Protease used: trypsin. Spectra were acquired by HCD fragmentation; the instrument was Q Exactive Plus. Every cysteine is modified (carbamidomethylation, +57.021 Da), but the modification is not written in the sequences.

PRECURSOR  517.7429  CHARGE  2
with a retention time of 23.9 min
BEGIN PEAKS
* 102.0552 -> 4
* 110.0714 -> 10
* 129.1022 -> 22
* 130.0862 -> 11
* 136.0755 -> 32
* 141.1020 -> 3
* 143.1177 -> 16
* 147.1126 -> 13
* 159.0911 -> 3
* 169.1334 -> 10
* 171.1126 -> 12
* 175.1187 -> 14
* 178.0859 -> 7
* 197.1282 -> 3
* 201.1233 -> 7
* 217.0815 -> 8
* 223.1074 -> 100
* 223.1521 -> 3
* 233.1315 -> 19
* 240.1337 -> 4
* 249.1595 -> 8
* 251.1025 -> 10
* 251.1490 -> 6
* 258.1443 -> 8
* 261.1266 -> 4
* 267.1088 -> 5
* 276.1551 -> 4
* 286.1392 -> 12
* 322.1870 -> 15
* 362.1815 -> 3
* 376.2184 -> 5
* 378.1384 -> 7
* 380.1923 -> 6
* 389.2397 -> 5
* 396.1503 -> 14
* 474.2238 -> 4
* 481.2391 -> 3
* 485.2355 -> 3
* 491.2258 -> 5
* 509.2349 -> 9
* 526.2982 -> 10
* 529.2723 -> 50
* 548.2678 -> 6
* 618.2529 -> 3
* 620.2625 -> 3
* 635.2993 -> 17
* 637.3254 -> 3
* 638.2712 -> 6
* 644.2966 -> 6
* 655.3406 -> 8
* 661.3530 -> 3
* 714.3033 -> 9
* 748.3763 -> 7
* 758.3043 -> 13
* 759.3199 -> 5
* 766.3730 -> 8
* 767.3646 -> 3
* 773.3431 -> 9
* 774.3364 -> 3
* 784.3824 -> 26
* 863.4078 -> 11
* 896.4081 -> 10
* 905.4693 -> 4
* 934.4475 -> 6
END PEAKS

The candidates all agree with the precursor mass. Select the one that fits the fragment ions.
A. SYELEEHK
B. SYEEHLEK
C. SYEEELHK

The answer is B. Matches among the b and y ions: 5 for A, 8 for B and 6 for C.

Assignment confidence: 99%
Interpreted peaks: 147.1126 -> y1 | 276.1551 -> y2 | 389.2397 -> y3 | 526.2982 -> y4 | 655.3406 -> y5 | 784.3824 -> y6 | 474.2238 -> y7^2 | 251.1025 -> b2 | 129.1022 -> y1-H2O | 130.0862 -> y1-NH3 | 258.1443 -> y2-H2O | 637.3254 -> y5-H2O | 766.3730 -> y6-H2O | 223.1074 -> a2 | 251.1490 -> internal HL | 267.1088 -> internal EH | 362.1815 -> internal EHL-H2O | 378.1384 -> internal EEH-H2O | 380.1923 -> internal EHL | 396.1503 -> internal EEH | 509.2349 -> internal EEHL | 102.0552 -> immonium E | 110.0714 -> immonium H | 136.0755 -> immonium Y
Apparently also in the isolation window: VADISGDTQK (2+, m/z 517.26): 171.1126 -> b2 | 286.1392 -> b3 | 376.2184 -> y3 | 548.2678 -> y5 | 635.2993 -> y6 | 863.4078 -> y8 | 934.4475 -> y9